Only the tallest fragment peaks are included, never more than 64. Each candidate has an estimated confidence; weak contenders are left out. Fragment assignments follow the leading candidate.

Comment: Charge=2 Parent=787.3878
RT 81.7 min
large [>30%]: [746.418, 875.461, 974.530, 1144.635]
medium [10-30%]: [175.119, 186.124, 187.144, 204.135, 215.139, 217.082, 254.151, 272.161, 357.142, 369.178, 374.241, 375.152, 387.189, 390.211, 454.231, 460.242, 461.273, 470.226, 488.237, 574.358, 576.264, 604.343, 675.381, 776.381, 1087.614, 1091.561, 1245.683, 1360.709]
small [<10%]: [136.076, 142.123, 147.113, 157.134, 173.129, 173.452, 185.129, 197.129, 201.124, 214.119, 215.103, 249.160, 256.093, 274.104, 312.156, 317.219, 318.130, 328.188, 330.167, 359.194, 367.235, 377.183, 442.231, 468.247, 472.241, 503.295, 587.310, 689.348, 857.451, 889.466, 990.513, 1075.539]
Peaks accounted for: y1+ = 147.11 | y2+ = 204.14 | y3+ = 317.22 | y4+ = 374.24 | b2+ = 214.12 | b3+ = 377.18 | a2+ = 186.12 | imm(Y) = 136.08
Best match: NVYITTGFC(+57.02)SGGLGK (prob. 90%)
Chemical formula: C69H108N18O22S; Precursor error: +0.3 ppm; Share of listed intensity explained: 8%; Bond coverage: 6 of 14; From protein: Periplasmic binding protein (HMPREF0397_0129, D5RA94); Organism: Fusobacterium nucleatum; Observed mass: 1572.761 Da; Order taken from the database: N1-V2, I4-G11

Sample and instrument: Organism(s): Fusobacterium nucleatum subsp. nucleatum ATCC 23726. The sample was digested using trypsin. Fragmentation by HCD; spectra measured on Orbitrap Fusion.